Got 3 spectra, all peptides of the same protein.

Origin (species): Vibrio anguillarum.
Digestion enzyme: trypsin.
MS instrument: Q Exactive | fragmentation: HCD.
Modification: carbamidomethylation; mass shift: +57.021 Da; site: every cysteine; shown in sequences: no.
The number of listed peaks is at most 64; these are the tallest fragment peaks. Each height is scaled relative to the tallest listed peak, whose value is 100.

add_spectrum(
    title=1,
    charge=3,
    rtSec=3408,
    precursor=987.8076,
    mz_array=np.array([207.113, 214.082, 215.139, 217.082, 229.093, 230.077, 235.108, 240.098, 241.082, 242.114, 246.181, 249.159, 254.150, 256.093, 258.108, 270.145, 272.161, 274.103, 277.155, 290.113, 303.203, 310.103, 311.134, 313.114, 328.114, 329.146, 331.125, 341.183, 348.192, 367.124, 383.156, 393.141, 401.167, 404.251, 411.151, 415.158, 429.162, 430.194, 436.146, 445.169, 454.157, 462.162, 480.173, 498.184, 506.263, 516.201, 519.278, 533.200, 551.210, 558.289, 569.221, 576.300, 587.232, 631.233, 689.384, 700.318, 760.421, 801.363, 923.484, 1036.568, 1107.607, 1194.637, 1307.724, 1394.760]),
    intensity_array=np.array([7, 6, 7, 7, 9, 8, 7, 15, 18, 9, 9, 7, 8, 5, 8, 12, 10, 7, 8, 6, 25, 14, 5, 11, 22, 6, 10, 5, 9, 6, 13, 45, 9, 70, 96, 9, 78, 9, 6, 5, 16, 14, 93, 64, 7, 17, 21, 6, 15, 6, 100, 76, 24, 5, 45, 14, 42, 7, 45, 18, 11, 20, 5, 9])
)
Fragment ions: y2 +VK 246.181, y3 +G 303.203, y4 +T 404.251, y5 +D 519.278, y6 +G 576.300, y7 +I 689.384, y8 +A 760.421, y9 +Y 923.484, y10 +I 1036.568, y11 +A 1107.607, y12 +S 1194.637, y13 +L 1307.724, y14 +S 1394.760, b2 +QE 258.108, y6-H2O 558.289, b2-H2O 240.098, b2-NH3 241.082, b3-NH3 328.114, b4-NH3 429.162, b6-NH3 587.232, b7-NH3 700.318, b8-NH3 801.363, YA-CO internal 207.113, IT internal 215.139, ES internal 217.082, NN internal 229.093, DN internal 230.077, YA internal 235.108, IY-CO internal 249.159, SAI-H2O internal 254.150, GDT-H2O internal 256.093, SAI internal 272.161, GDT internal 274.103, IY internal 277.155, TDN-H2O internal 313.114, TDN internal 331.125, AIY internal 348.192, DNNA internal 415.158, TDNN internal 445.169
First choice: QESTSAITDNNADGYSLSAIYAIGDTGVK
Estimated confidence: 99%

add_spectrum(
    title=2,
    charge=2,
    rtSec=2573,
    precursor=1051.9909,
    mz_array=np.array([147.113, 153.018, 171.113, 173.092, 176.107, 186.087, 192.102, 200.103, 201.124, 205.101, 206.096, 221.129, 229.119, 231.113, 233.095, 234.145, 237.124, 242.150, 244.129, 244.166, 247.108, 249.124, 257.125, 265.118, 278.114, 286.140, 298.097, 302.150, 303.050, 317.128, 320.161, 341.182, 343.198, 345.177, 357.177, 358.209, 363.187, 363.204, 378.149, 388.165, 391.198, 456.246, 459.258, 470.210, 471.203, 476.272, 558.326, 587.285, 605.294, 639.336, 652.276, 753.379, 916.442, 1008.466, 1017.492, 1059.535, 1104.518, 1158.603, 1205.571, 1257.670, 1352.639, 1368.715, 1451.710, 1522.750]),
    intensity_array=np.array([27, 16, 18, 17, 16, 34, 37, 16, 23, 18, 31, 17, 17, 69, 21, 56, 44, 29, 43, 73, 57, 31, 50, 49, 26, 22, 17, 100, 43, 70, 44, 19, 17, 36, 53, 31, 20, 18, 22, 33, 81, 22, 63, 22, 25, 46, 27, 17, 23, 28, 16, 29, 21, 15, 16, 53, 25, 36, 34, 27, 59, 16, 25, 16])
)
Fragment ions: y1 +K 147.113, y2 +S 234.145, y3 +E 363.187, y4 +L 476.272, y5 +Y 639.336, y6 +N 753.379, y7 +Y 916.442, y8 +T 1017.492, y9 +S 1104.518, y10 +T 1205.571, y11 +F 1352.639, y12 +V 1451.710, y13 +A 1522.750, b2 +YT 265.118, b6 652.276, y3-H2O 345.177, b2-H2O 247.108, b3-H2O 378.149, a2 237.124, GQA internal 257.125, MGQ internal 317.128, MGQA internal 388.165
First choice: YTMGQAVFTSTYNYLESK
Estimated confidence: 99%
Probably mixed in: FTAAVDIQVVGDDLTVTNPK, charge 2, m/z 1052.05; its peaks: y2 244.166, b2 249.124, b3 320.161, y3 358.209, b4 391.198, y4 459.258, y5 558.326, b6 605.294, y10 1059.535, y11 1158.603, y12 1257.670

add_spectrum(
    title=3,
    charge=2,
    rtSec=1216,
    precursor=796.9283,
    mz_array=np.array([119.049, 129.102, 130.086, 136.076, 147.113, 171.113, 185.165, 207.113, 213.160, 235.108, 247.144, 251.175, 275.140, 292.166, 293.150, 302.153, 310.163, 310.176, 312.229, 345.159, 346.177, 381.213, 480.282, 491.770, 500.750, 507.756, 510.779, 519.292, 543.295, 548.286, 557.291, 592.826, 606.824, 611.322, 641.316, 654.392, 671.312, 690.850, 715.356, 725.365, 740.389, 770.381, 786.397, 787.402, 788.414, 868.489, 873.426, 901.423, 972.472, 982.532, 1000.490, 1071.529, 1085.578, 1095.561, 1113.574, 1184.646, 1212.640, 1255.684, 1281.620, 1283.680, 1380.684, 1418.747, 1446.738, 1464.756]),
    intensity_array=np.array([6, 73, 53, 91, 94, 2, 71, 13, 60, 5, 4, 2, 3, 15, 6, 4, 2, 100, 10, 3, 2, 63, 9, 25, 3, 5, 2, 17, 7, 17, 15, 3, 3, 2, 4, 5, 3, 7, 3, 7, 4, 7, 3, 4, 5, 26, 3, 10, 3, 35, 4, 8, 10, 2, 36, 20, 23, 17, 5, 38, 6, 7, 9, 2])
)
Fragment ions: y1 +K 147.113, y2 +Y 310.176, y3 +A 381.213, y4 +V 480.282, y5 +M 611.322, y6 +N 725.365, y9 +RVD 1095.561, y9^2+ 548.286, y11 +AD 1281.620, y11^2+ 641.316, y12 +V 1380.684, y12^2+ 690.850, y13^2+ +V 740.389, b2 +IV 213.160, b3 +V 312.229, b6 +ADR 654.392, b8 +VD 868.489, b9 +N 982.532, b9^2+ 491.770, b10 +M 1113.574, b10^2+ 557.291, b11 +V 1212.640, b11^2+ 606.824, b12 +A 1283.680, b13 +Y 1446.738, y1-H2O 129.102, y1-NH3 130.086, y2-H2O 292.166, y2-NH3 293.150, b13-NH3^2+ 715.356, a2 185.165, a10 1085.578, a11 1184.646, a12 1255.684, a13 1418.747, precursor-NH3^2+ 788.414, VA internal 171.113, AY-CO internal 207.113, AY internal 235.108, MVA internal 302.153, NMV internal 345.159, Y immonium 136.076
First choice: IVVADRVDNMVAYK
Estimated confidence: 99%

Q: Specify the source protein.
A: Porin OmpU (ompU, A0ABD4QS01).

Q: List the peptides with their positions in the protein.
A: IVVADRVDNMVAYK (139-152), QESTSAITDNNADGYSLSAIYAIGDTGVK (170-198), YTMGQAVFTSTYNYLESK (256-273).

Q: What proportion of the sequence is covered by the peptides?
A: Of 330 residues, they cover 61 (18%).